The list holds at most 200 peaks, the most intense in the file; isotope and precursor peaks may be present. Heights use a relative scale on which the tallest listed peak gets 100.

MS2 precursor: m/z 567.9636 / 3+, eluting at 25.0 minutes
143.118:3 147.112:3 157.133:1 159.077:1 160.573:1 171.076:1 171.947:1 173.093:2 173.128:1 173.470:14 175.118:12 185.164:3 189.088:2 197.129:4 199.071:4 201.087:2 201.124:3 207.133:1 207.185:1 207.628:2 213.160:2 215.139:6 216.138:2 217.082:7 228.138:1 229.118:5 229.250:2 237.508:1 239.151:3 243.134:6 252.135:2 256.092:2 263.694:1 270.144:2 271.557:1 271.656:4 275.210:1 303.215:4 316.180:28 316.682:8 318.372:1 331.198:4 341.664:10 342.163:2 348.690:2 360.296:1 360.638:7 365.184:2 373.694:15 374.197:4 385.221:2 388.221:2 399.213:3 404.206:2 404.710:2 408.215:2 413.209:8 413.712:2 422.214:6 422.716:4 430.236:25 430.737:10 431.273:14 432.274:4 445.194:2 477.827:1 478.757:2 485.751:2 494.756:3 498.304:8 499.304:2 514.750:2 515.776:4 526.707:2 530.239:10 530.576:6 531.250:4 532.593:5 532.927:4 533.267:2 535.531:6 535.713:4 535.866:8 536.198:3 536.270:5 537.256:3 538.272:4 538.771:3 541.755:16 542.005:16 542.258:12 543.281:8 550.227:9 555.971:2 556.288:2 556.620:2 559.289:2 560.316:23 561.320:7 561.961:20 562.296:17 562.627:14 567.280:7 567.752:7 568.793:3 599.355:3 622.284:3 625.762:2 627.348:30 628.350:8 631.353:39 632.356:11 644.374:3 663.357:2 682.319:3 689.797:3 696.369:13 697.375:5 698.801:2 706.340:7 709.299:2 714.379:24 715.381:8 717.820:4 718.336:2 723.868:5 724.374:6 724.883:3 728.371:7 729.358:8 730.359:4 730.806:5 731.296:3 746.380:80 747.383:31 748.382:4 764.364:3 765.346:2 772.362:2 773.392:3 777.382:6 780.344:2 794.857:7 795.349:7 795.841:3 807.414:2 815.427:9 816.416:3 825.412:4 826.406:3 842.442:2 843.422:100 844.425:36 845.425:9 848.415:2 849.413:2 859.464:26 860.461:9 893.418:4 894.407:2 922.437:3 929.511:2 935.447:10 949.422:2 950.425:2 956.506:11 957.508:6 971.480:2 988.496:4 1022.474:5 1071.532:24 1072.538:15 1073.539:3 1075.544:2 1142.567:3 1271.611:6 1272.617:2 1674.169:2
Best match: VRELESELDAEQKR
Assignment confidence: 98%
Modified residues: none | Chemical formula: C70H120N22O27 | Monoisotopic mass: 1700.8693 Da | Cleavages seen: 11 of 13 | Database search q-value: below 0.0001 | Measured neutral mass: 1700.869 Da | Order not shown by the fragments: V1-E3
What each peak is:
- 173.093: internal AE-28
- 175.118: y1
- 189.088: internal ES-28
- 199.071: internal ES-18
- 201.087: internal AE
- 201.124: internal LD-28
- 207.628: y3-17^2
- 215.139: internal EL-28
- 216.138: y3^2
- 217.082: internal ES
- 229.118: internal LD
- 239.151: b2-17
- 243.134: internal EL
- 271.656: y4-18^2
- 303.215: y2
- 316.180: y5^2
- 316.682: y5^2+i
- 348.690: b6-18^2
- 365.184: y6-17^2
- 373.694: y6^2
- 374.197: y6^2+i
- 385.221: b3
- 413.209: b7-18^2
- 413.712: b7-18^2+i
- 422.214: b7^2
- 422.716: b7^2+i
- 430.236: y7^2
- 430.737: y7^2+i
- 431.273: y3
- 432.274: y3+i
- 445.194: internal SELD
- 478.757: b8^2
- 485.751: y8-18^2
- 494.756: y8^2
- 498.304: b4
- 499.304: b4+i
- 536.270: b9^2
- 538.272: y9^2
- 538.771: y9^2+i
- 560.316: y4
- 561.320: y4+i
- 561.961: prec-18^3
- 562.296: prec-18^3+i
- 562.627: prec-18^3+2i
- 599.355: a5
- 627.348: b5
- 628.350: b5+i
- 631.353: y5
- 632.356: y5+i
- 696.369: b6-18
- 697.375: b6-18+i
- 714.379: b6
- 715.381: b6+i
- 728.371: y6-18
- 729.358: y6-17
- 730.359: y6-17+i
- 746.380: y6
- 747.383: y6+i
- 748.382: y6+2i
- 815.427: a7
- 825.412: b7-18
- 842.442: y7-17
- 843.422: b7
- 844.425: b7+i
- 845.425: b7+2i
- 859.464: y7
- 860.461: y7+i
- 956.506: b8
- 957.508: b8+i
- 971.480: y8-17
- 1071.532: b9
- 1072.538: b9+i
- 1073.539: b9+2i
- 1075.544: y9
- 1142.567: b10
- 1271.611: b11
- 1272.617: b11+i

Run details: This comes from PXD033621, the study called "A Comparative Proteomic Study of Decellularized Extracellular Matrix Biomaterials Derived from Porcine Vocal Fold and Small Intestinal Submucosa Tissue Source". The specimen is from Sus scrofa. Conditions of this sample: material: vocal fold; treatment: decellularized. For digestion, trypsin was used. Mass spectrometer used: Orbitrap Fusion.